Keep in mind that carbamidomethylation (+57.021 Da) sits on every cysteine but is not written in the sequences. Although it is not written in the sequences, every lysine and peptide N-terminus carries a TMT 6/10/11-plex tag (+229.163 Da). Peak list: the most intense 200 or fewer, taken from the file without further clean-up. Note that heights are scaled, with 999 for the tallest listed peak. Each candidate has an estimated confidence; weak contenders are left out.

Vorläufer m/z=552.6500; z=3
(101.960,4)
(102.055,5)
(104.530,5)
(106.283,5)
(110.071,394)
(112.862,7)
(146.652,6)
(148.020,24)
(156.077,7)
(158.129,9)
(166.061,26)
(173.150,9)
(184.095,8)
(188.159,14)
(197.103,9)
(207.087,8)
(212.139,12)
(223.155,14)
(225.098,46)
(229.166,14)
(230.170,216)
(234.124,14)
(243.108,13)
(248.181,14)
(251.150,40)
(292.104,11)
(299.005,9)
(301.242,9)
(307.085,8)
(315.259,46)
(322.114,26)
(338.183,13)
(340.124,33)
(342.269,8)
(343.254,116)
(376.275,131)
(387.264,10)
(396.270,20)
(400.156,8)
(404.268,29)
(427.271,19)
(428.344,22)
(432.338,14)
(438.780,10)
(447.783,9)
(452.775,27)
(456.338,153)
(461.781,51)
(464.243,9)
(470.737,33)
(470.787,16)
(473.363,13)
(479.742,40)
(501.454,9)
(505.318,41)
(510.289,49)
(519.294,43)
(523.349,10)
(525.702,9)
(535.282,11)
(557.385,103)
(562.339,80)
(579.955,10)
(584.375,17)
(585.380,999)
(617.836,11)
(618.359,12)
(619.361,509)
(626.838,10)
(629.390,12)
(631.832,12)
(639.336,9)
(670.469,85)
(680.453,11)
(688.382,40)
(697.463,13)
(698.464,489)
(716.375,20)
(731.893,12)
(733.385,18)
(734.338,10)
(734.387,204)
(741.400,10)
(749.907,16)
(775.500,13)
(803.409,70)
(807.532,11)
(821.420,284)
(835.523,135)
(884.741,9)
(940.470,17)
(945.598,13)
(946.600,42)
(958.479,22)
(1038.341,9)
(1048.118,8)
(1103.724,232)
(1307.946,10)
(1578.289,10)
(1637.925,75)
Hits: {"LLEIHSN[Deamidated]GGEK": 0.99}
PTMs: deamidation on N7
Precursor error: -0.9 ppm
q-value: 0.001
Neutral mass: 1654.928 Da
Order not fixed by the main ion series: none
Fragment annotation:
585.380: b3
619.361: y4
698.464: b4
110.071: Imm-H
821.420: y6
230.170: cleaved tag
734.387: y5
456.338: b2
835.523: b5
376.275: y1
343.254: b1
557.385: a3
670.469: a4
562.339: y3
803.409: y6-H2O
461.781: b6++
510.289: b7-H2O++
225.098: HS internal
315.259: a1
519.294: b7++
505.318: y2
479.742: y7++
251.150: IH internal
340.124: HSN[Deamidated] internal
470.737: y7-H2O++
452.775: b6-H2O++
322.114: HSN[Deamidated]-H2O internal
428.344: a2
958.479: y7
716.375: y5-H2O
940.470: y7-H2O
223.155: IH-CO internal
338.183: IHS internal
631.832: b10-H2O++
680.453: b4-H2O
807.532: a5
197.103: HS-CO internal
207.087: HS-H2O internal
102.055: Imm-E

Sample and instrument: Proteolytic enzyme: trypsin. The mass spectrometer used for acquisition was Orbitrap Fusion Lumos.